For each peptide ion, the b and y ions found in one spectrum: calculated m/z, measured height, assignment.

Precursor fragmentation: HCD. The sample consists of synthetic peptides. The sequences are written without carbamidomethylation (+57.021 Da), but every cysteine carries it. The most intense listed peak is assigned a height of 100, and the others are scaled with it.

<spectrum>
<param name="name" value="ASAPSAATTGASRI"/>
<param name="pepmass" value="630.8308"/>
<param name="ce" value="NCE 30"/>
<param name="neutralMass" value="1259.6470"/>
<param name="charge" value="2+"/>
<masses>1102.585 1031.548 934.495 847.463 776.426 705.389 657.320 604.341 595.312 556.273 551.796 516.278 503.294 485.235 467.751 446.272 424.235 414.198 375.235 327.166 288.203 230.114 159.076</masses>
<heights>2 24 15 13 23 24 1 12 1 2 19 100 10 2 1 2 1 1 3 9 1 1 2</heights>
<ion>"y12" "y11" "y10" "y9" "y8" "y7" "b8" "y6" "y13++" "b7" "y12++" "y11++" "y5" "b6" "y10++" "y4" "y9++" "b5" "y3" "b4" "y2" "b3" "b2"</ion>
</spectrum>

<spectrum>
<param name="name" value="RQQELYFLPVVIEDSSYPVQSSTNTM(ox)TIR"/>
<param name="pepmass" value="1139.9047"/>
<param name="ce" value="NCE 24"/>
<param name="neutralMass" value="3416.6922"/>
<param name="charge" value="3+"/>
<masses>1931.865 1904.975 1730.911 1687.796 1615.884 1600.764 1513.732 1486.842 1373.758 1350.668 1274.689 1253.615 1240.129 1227.115 1196.613 1170.573 1154.547 1078.568 1034.523 1026.488 965.484 939.456 909.475 865.959 852.424 844.401 818.416 808.446 800.885 757.369 751.377 743.924 687.382 675.838 655.352 637.848 637.334 588.314 542.268 539.788 536.286 483.246 389.251 288.203 175.119</masses>
<heights>1 2 1 1 1 4 9 6 15 100 11 1 2 1 1 5 15 60 1 26 14 10 6 6 7 1 9 6 1 15 5 9 21 44 7 10 5 8 2 6 4 1 7 3 9</heights>
<ion>"y17" "b16" "b14" "y15" "b13" "y14" "y13" "b12" "b11" "y12" "b10" "y11" "b21++" "y22++" "b20++" "y21++" "y10" "b8" "b17++" "y9" "b7" "y8" "b15++" "b14++" "y7" "y15++" "b6" "b13++" "y14++" "y13++" "y6" "b12++" "b11++" "y12++" "b5" "b10++" "y5" "b9++" "b4" "b8++" "y4" "b7++" "y3" "y2" "y1"</ion>
</spectrum>

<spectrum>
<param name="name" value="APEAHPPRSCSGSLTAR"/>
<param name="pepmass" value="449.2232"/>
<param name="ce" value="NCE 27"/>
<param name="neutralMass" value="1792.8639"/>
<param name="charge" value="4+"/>
<masses>813.394 748.873 713.354 691.373 667.799 644.825 624.283 604.341 596.299 574.950 547.320 542.599 506.236 499.584 475.905 460.288 430.219 428.725 347.204 315.163 298.140 253.622 246.156 230.648 175.119 169.097</masses>
<heights>4 8 8 1 12 68 3 2 15 100 5 19 5 2 4 11 41 3 28 2 5 2 6 2 7 5</heights>
<ion>"y15++" "y14++" "y13++" "y7" "b13++" "y12++" "b12++" "y6" "y11++" "y16+++" "y5" "y15+++" "b5" "y14+++" "y13+++" "y4" "y12+++" "b8++" "y3" "b9+++" "b3" "b5++" "y2" "y4++" "y1" "b2"</ion>
</spectrum>

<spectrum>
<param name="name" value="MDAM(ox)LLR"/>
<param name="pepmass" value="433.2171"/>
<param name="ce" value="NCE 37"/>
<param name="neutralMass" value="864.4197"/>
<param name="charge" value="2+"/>
<masses>734.387 619.360 548.323 401.287 318.112 288.203 247.075 175.119</masses>
<heights>26 23 14 52 18 29 52 100</heights>
<ion>"y6" "y5" "y4" "y3" "b3" "y2" "b2" "y1"</ion>
</spectrum>

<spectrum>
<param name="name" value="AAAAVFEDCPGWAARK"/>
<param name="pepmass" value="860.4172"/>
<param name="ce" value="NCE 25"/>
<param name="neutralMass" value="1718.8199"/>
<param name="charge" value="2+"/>
<masses>1336.610 1189.542 1060.499 945.472 789.380 785.442 775.362 753.862 718.343 668.809 445.288 384.224 285.156 214.119</masses>
<heights>94 43 50 100 53 22 22 22 18 41 21 57 61 10</heights>
<ion>"y11" "y10" "y9" "y8" "y14++" "y7" "b8" "y13++" "y12++" "y11++" "y4" "b5" "b4" "b3"</ion>
</spectrum>

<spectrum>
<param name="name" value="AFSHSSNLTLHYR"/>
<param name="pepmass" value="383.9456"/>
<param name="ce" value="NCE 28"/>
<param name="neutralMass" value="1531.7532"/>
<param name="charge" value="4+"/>
<masses>1090.564 1003.532 916.500 844.395 802.457 731.311 689.373 657.831 614.315 598.296 588.325 545.786 530.236 502.270 487.913 475.241 473.225 458.754 443.204 438.890 409.879 401.732 366.159 345.190 338.182 294.666 238.124 222.106 219.113 175.119</masses>
<heights>4 3 4 1 9 2 60 3 11 4 81 29 1 9 22 100 1 6 1 39 40 6 1 12 39 14 37 1 5 16</heights>
<ion>"y9" "y8" "y7" "b8" "y6" "b7" "y5" "y11++" "y10++" "b11++" "y4" "y9++" "b5" "y8++" "y12+++" "y3" "b9++" "y7++" "b4" "y11+++" "y10+++" "y6++" "b7++" "y5++" "y2" "y4++" "y3++" "b4++" "b2" "y1"</ion>
</spectrum>

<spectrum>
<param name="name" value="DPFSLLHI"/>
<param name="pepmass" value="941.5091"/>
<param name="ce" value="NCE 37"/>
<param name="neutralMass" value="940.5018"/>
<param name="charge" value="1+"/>
<masses>810.414 673.356 560.271 447.187 382.245 360.155 269.161 213.087</masses>
<heights>3 10 11 36 13 24 100 16</heights>
<ion>"b7" "b6" "b5" "b4" "y3" "b3" "y2" "b2"</ion>
</spectrum>